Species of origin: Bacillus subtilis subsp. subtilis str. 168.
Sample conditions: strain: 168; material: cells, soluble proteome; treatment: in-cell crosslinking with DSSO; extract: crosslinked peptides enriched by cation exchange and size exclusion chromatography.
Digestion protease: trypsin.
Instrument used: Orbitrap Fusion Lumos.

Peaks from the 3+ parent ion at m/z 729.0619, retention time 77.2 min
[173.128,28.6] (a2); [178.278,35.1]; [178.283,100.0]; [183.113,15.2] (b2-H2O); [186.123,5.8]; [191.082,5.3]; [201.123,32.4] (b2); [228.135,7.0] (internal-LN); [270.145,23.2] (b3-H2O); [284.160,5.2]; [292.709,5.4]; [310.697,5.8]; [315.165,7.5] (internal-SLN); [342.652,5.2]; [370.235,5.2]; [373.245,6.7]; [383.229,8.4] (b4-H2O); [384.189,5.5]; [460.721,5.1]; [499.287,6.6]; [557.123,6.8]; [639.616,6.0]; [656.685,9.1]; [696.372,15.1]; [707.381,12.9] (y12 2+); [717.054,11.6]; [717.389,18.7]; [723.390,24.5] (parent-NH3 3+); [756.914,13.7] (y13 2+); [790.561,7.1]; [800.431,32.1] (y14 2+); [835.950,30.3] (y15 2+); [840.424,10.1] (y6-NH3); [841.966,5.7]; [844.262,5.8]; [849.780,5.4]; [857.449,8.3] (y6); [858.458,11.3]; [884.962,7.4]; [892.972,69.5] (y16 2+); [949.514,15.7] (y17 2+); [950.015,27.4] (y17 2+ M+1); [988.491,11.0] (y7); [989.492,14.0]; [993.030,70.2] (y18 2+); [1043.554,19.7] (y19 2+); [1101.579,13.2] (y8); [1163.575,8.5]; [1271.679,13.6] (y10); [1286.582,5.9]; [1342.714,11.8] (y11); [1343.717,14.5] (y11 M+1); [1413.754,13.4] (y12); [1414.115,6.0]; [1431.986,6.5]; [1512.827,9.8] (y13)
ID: VTSLNASVAAGLLMYEVYRK
Confidence: very high
Other candidates: none
Mods: none
Theoretical neutral mass: 2184.1613 Da
Error: +1.2 ppm
Backbone bonds with an ion: 13 of 19
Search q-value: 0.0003
Protein: Putative TrmH family tRNA/rRNA methyltransferase YacO (yacO, Q06753)
Location: 224-243
Observed mass: 2184.164 Da